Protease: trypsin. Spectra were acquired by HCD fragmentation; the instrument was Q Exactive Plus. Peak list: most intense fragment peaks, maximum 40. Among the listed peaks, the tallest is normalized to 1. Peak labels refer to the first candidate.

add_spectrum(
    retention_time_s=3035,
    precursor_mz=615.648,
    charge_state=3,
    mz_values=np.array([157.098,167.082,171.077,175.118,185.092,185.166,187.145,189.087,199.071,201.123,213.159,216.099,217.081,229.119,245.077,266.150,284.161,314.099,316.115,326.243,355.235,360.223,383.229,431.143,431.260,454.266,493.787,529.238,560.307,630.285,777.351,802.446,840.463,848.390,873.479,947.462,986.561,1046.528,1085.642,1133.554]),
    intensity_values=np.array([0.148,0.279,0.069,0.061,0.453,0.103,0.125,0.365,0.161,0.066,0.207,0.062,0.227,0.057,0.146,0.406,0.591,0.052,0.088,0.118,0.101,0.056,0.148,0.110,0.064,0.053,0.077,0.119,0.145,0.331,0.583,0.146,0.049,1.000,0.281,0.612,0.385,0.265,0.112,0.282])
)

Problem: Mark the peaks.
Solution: 360.22 is y3; 431.26 is y4; 560.31 is y5; 802.45 is y6; 873.48 is y7; 986.56 is y8; 493.79 is y8²⁺; 1085.64 is y9; 217.08 is b2; 199.07 is b2-H2O; 314.10 is b3-H2O; 189.09 is a2; 316.12 is internal DEA; 326.24 is internal LVL; 431.14 is internal DEAD

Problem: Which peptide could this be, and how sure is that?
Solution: {"DTDEADLVLAK[GG]EANVK": 0.98}

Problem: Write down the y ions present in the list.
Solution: y3, y4, y5, y6, y7, y8 and y9.